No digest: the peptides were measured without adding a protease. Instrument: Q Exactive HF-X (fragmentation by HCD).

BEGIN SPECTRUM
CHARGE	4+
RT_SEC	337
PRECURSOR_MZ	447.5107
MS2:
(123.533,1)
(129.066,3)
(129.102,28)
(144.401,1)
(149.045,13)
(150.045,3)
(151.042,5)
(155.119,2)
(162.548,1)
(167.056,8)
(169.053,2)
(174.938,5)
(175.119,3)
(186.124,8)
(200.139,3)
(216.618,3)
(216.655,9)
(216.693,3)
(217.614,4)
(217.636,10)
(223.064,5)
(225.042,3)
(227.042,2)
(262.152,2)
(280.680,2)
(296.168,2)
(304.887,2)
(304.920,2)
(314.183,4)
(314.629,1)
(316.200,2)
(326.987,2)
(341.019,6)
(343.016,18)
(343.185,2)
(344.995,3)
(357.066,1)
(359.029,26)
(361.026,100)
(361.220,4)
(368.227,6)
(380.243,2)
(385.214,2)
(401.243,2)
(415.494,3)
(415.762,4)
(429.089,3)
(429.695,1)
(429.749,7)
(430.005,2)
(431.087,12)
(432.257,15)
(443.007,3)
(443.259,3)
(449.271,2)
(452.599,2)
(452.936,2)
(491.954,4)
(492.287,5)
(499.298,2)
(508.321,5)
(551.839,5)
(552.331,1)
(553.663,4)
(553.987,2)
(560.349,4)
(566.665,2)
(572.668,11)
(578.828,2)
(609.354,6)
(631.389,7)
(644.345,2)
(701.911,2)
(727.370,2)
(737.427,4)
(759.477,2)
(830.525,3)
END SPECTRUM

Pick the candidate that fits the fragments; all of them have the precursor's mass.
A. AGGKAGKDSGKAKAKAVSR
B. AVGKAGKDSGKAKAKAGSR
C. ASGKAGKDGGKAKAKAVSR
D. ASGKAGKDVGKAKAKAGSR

Selected: A, AGGKAGKDSGKAKAKAVSR. For the b and y ions, the match counts are 28 for A, 3 for B, 16 for C and 3 for D.

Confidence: high
Annotation: {"y4": 432.257, "y18^3": 572.668, "y6": 631.389, "y12^2": 609.354, "y11^3": 368.227, "y15^3 13C": 492.287, "y11^2": 551.839, "y10^2": 508.321, "y15^3": 491.954, "y15^2": 737.427, "y3": 361.220, "y17^3": 553.663, "y8^2": 415.762, "b4": 314.183, "y5": 560.349, "b2": 129.066, "p-H2O^4": 443.007, "y1": 175.119, "p-NH3^4": 443.259, "y17^4": 415.494, "y8": 830.525, "y7^2": 380.243, "b15^3 13C": 452.936, "y14^2": 701.911, "y2": 262.152, "b8^2": 343.185, "b13^2": 578.828, "y5^2": 280.680, "y7": 759.477, "b15^3": 452.599, "y16^4": 401.243, "b5": 385.214, "y6^2": 316.200, "y13^3": 449.271, "b4-H2O": 296.168, "b7-H2O": 552.331}